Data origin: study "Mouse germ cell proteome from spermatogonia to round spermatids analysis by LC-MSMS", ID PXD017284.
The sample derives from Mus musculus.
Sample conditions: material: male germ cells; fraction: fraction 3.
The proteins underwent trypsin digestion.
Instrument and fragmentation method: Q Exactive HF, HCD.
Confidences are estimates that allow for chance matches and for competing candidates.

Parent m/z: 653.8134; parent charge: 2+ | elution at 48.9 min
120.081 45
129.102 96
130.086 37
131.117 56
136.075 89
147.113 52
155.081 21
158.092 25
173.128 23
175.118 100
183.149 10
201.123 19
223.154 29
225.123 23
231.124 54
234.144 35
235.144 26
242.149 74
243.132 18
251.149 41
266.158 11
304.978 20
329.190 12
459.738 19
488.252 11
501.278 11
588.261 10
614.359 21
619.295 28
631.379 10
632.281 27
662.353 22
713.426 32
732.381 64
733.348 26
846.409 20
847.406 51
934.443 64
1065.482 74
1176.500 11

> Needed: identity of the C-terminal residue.
The residue is arginine (R).

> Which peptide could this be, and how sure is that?
IQMSN[Deamidated]LMNQAR
Conf.: 99%

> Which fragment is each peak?
158.09	y1-NH3
175.12	y1
225.12	b2-NH3
242.15	b2
488.25	y4
588.26	y10-H2O++
619.30	y5
732.38	y6
847.41	y7
934.44	y8
1065.48	y9
1176.50	y10-NH3

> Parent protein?
V-type proton ATPase subunit E 1 (Atp6v1e1, P50518), residues 70 to 80.

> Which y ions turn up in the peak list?
y1, y4, y5, y6, y7, y8 and y9.

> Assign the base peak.
m/z 175.118 is labelled y1, which refers to the last residue (R), charge 1+.